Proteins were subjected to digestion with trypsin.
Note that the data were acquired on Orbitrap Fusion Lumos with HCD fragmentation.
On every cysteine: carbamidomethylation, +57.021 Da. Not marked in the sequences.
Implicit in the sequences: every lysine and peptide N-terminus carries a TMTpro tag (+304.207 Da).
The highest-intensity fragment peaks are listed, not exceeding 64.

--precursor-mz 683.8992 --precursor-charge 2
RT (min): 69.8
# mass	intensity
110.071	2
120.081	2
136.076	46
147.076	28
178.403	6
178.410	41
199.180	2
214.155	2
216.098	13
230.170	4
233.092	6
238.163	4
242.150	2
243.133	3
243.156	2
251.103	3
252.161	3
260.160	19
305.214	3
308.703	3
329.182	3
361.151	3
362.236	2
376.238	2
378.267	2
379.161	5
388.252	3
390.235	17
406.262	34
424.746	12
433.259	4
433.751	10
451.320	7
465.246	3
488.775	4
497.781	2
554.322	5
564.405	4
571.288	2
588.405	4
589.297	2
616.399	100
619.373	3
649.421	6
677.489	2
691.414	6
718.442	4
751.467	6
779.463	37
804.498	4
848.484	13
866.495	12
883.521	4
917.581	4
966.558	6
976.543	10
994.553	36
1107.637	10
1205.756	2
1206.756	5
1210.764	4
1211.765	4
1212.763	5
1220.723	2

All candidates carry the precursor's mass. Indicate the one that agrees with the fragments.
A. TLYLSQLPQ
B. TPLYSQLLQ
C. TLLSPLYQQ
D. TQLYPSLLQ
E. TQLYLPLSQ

The answer is B.

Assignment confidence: 99%
Peak annotations: imm(Y) (136.076), y1 (147.076), SQ internal (216.098), YS-H2O internal (233.092), y2-H2O (242.150), y2-NH3 (243.133), YS internal (251.103), y2 (260.160), intact tag (305.214), SQL internal (329.182), YSQ-H2O internal (361.151), a1 (378.267), YSQ internal (379.161), b1 (406.262), a3 (588.405), PLYSQ internal (589.297), b3 (616.399), a4 (751.467), b4 (779.463), b5-H2O (848.484), b5 (866.495), a6 (966.558), b6-H2O (976.543), b6 (994.553), b7 (1107.637), b8 (1220.723)